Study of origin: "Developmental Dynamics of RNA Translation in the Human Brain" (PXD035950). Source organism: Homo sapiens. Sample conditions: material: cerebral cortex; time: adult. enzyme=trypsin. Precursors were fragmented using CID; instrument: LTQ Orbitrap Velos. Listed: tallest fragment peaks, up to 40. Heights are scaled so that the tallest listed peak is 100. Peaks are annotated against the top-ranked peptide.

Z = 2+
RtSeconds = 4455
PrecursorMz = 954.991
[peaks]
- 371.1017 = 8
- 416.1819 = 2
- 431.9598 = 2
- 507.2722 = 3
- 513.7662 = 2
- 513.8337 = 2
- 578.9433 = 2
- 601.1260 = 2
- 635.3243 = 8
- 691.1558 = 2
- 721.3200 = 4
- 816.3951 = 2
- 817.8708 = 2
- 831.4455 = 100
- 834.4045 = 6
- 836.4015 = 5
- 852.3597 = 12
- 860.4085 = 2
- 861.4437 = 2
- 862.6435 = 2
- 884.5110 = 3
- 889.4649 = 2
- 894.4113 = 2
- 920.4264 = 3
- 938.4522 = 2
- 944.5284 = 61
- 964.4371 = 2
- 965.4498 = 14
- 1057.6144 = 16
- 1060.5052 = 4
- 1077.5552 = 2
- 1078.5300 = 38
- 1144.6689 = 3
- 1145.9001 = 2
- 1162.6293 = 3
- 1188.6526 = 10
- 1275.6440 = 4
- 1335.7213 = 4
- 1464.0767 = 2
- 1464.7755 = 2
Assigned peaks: 635.3243 y6, 831.4455 y8, 944.5284 y9, 1057.6144 y10, 1188.6526 y11, 1335.7213 y12, 1464.7755 y13, 721.3200 b6, 852.3597 b7, 965.4498 b8, 1078.5300 b9
Best hit: LAMQ[+0.9840]EFMILPVGAANFR (fairly confident, 95%)
Molecular formula: C87H137N21O23S2
Monoisotopic mass: 1907.9638 Da
Backbone bonds with an ion: 7 of 16
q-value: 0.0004
Protein's organism: Homo sapiens
Neutral mass: 1907.967 Da
Stretches of unproven order: L1-Q4, P10-V11, G12-R17